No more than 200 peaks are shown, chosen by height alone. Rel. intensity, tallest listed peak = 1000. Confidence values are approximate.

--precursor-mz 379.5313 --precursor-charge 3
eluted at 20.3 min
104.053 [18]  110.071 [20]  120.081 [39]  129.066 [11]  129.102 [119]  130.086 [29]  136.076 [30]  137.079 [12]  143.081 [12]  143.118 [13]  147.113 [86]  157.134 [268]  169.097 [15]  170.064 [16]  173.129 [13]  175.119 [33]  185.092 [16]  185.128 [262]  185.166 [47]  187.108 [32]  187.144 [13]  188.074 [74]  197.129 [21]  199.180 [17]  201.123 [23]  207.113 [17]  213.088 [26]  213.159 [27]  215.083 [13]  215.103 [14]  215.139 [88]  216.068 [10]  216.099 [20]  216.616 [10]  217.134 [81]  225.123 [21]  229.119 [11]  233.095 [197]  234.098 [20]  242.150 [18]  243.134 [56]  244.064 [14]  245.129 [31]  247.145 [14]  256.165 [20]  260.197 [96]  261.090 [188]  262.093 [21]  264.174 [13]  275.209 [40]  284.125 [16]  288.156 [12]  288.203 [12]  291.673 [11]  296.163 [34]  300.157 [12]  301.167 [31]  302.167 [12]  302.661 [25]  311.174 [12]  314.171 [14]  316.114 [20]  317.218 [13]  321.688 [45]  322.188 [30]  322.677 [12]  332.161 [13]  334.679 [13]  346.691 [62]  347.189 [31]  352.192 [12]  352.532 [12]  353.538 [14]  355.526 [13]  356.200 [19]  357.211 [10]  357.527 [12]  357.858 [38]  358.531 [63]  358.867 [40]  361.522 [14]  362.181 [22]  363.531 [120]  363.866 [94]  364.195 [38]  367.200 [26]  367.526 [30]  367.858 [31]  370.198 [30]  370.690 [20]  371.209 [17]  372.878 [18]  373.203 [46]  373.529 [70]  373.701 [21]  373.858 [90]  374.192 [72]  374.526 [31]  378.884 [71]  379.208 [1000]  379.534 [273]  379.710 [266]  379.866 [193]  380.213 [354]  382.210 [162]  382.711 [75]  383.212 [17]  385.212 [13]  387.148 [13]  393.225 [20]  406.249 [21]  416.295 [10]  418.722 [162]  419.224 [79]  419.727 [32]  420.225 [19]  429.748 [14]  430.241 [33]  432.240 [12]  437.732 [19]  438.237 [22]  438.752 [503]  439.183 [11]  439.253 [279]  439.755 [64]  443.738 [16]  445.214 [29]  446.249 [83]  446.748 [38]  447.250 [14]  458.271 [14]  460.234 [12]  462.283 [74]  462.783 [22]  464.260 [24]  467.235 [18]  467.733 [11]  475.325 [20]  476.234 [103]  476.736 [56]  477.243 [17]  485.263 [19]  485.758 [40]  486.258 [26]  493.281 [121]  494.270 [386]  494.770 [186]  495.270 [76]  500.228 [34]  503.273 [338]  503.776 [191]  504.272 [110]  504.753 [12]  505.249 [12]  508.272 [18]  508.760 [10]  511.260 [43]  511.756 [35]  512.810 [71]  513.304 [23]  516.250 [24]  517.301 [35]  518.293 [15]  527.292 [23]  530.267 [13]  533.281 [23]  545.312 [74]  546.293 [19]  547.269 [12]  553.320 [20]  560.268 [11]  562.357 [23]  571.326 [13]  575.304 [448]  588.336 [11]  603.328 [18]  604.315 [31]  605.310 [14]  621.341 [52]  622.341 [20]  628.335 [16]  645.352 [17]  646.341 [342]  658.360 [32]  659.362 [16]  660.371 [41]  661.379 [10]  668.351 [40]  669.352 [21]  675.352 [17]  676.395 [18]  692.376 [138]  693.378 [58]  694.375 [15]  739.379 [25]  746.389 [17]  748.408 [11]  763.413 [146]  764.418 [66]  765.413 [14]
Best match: MELAAQSMKK
Posterior probability: 0.99
Chemical formula: C47H85N13O15S2
Precursor mass error: -0.8 ppm
Backbone bonds with an ion: 9 of 9
What each peak is: 147.113 [y1], 275.209 [y2], 406.249 [y3], 493.281 [y4], 247.145 [y4(2+)], 621.341 [y5], 311.174 [y5(2+)], 692.376 [y6], 346.691 [y6(2+)], 763.413 [y7], 382.210 [y7(2+)], 438.752 [y8(2+)], 503.273 [y9(2+)], 261.090 [b2], 445.214 [b4], 516.250 [b5], 129.102 [y1-H2O], 130.086 [y1-NH3], 603.328 [y5-H2O], 604.315 [y5-NH3], 302.661 [y5-NH3(2+)], 675.352 [y6-NH3], 746.389 [y7-NH3], 373.203 [y7-H2O(2+)], 429.748 [y8-H2O(2+)], 430.241 [y8-NH3(2+)], 494.270 [y9-H2O(2+)], 233.095 [a2], 373.529 [precursor-H2O(3+)], 373.858 [precursor-NH3(3+)], 379.534 [precursor(3+)], 143.081 [int. AA], 215.139 [int. EL-CO], 216.099 [int. QS], 225.123 [int. EL-H2O], 243.134 [int. EL], 256.165 [int. LAA], 296.163 [int. ELA-H2O], 314.171 [int. ELA], 104.053 [immonium M], 234.098 [a2 isotope], 262.093 [b2 isotope], 373.701 [y7-H2O(2+) isotope], 374.192 [precursor-NH3(3+) isotope], 374.526 [precursor-NH3(3+) 2nd isotope], 379.866 [precursor(3+) isotope], 382.711 [y7(2+) isotope], 383.212 [y7(2+) 2nd isotope], 439.253 [y8(2+) isotope], 439.755 [y8(2+) 2nd isotope], 494.770 [y9-H2O(2+) isotope], 495.270 [y9-H2O(2+) 2nd isotope], 503.776 [y9(2+) isotope], 622.341 [y5 isotope], 693.378 [y6 isotope], 694.375 [y6 2nd isotope], 764.418 [y7 isotope]
Apparently also in the isolation window: ALDPADQHLR/3 at m/z 379.20, with 175.119 [y1], 185.128 [b2], 288.203 [y2], 300.157 [b3], 553.320 [y4], 668.351 [y5], 739.379 [y6]

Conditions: Experimental condition: run type: standard. Ion dissociation was performed by HCD. Sample: chemically synthesised peptides.